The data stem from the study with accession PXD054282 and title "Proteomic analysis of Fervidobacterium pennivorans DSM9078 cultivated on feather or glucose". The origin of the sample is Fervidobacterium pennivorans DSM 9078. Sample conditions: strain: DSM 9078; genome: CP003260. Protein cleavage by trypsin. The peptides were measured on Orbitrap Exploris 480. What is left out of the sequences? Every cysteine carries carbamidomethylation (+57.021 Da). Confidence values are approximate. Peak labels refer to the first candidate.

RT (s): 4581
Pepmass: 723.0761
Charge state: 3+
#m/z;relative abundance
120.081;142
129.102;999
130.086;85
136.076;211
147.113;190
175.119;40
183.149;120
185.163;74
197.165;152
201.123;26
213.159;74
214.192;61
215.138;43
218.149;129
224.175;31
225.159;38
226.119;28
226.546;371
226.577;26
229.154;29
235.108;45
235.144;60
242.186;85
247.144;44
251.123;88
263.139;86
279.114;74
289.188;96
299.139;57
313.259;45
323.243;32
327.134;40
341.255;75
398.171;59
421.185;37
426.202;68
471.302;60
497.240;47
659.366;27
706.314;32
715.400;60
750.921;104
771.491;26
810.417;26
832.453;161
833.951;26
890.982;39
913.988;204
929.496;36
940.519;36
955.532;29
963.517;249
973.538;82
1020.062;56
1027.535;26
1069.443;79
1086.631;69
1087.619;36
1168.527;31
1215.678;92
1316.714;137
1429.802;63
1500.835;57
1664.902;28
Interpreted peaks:
y1 +K	147.11
y2 +A	218.15
y3 +A	289.19
y7	771.49
y9 +SD	973.54
y10 +L	1086.63
y11 +E	1215.68
y12 +T	1316.71
y13 +L	1429.80
y13 2+	715.40
y14 +A	1500.84
y14 2+	750.92
y15 2+ +Y	832.45
y16 2+ +Y	913.99
y17 2+ +V	963.52
y18 2+ +I	1020.06
b2 +KI	242.19
b3 +V	341.26
y1-H2O	129.10
y1-NH3	130.09
y2-NH3	201.12
y9-H2O	955.53
b2-H2O	224.18
b2-NH3	225.16
b3-H2O	323.24
a2	214.19
a3	313.26
internal IV-CO	185.16
internal IV	213.16
internal LT	215.14
internal YA	235.11
internal VY-CO	235.14
internal VY	263.14
internal YY-CO	299.14
internal YY	327.13
internal YYA	398.17
internal VYY	426.20
internal VYYA	497.24
Imm-Y	136.08
Peptide: KIVYYALTELSDRLNVAAK
ID confidence: 99%
Elemental formula: C99H163N25O29; Bonds covered: 14 of 18; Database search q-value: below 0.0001; Source protein: Asp23/Gls24 family envelope stress response protein (Ferpe_0904, H9UBX2); Measured neutral mass: 2166.206 Da